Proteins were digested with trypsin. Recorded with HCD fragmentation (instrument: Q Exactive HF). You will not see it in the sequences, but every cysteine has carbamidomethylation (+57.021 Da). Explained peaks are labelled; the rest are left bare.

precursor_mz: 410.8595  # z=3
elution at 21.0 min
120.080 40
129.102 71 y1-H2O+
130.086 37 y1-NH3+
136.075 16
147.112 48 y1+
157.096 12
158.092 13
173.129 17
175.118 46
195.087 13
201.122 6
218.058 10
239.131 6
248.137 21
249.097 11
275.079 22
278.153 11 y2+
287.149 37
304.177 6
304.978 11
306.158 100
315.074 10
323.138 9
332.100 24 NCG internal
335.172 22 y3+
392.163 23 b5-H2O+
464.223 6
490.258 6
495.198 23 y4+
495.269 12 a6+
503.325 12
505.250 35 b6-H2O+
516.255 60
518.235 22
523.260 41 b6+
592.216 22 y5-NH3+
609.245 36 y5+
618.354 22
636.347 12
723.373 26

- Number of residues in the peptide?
  Peptide length = 12 residues.

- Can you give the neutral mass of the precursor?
  The calculation (m/z − 1.00728) × 3 returns 1229.557 Da.

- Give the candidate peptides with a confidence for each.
  * AGHGSLVNCGMK: 99%

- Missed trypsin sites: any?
  None.

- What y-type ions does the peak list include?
  y1, y2, y3, y4 and y5.